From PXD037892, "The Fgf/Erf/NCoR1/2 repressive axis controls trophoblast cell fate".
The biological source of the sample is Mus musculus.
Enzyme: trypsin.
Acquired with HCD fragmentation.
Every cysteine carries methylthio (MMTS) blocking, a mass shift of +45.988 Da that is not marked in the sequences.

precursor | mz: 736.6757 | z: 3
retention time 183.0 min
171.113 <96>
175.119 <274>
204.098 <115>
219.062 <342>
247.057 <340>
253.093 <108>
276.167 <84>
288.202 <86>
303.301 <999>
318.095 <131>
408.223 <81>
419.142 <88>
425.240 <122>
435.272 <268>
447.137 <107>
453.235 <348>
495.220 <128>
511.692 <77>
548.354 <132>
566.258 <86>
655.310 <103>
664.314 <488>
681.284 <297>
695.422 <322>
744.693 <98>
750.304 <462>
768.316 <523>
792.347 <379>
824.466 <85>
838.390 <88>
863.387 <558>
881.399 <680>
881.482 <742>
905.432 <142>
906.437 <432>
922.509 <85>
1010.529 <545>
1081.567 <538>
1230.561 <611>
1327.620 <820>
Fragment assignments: 1327.62 -> y(11), 881.48 -> y(7), 881.40 -> b(8), 1230.56 -> y(10), 863.39 -> b(8)-H2O, 1010.53 -> y(8), 1081.57 -> y(9), 768.32 -> b(7), 664.31 -> y(11)++, 750.30 -> b(7)-H2O, 219.06 -> internal-PC-CO, 247.06 -> internal-PC, 695.42 -> y(5), 681.28 -> b(6), 175.12 -> y(1), 435.27 -> y(3), 905.43 -> y(16)-NH3++, 548.35 -> y(4), 318.10 -> internal-PCA, 495.22 -> b(4), 253.09 -> b(2), 447.14 -> internal-PCAE, 655.31 -> y(11)-H2O++, 566.26 -> b(5), 288.20 -> y(2), 824.47 -> y(6)
Best match: HDELADSLPCAEGEFIFLR (almost certain)
Chemical formula: C97H146N24O31S2
Error: +1.2 ppm
Matched intensity: 74%
Source protein: 5'-3' exoribonuclease 2 (Xrn2, Q9DBR1)
Position in protein: 287-305
Organism: Mus musculus
Neutral mass: 2207.005 Da